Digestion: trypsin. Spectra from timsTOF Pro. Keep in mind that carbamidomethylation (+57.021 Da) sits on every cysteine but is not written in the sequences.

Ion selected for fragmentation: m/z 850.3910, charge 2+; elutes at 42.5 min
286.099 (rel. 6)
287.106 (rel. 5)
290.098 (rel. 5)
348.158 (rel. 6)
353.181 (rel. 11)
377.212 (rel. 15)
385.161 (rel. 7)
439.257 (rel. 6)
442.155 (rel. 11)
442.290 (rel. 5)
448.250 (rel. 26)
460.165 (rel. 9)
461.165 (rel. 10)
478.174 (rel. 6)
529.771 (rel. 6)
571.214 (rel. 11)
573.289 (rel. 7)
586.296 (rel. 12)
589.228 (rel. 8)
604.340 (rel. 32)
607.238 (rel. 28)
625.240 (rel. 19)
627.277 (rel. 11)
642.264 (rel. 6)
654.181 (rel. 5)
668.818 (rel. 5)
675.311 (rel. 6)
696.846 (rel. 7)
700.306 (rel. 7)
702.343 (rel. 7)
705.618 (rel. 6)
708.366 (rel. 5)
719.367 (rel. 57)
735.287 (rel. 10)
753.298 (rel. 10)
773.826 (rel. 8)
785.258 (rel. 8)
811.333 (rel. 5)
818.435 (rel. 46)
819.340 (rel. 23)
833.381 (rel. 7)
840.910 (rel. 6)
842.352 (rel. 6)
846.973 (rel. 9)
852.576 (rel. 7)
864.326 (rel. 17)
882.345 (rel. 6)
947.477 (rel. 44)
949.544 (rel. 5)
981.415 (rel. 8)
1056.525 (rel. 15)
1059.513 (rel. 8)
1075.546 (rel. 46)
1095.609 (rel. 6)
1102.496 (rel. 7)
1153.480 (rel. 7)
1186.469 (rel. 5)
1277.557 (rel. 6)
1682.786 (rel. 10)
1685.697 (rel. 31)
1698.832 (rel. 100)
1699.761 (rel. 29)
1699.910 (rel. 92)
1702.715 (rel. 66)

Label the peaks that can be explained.
719.367: y7
818.435: y8
1075.546: y10
947.477: y9
604.340: y6
607.238: b6-H2O
448.250: y4
625.240: b6
864.326: b8-H2O
377.212: y3
753.298: b7
735.287: b7-H2O
460.165: b5-H2O
981.415: b9
696.846: y13-H2O(2+)
702.343: y7-NH3
882.345: b8
478.174: b5
290.098: b3

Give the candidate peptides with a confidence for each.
{"SSDTSFQEVDGVATTR": "firm, 99%"}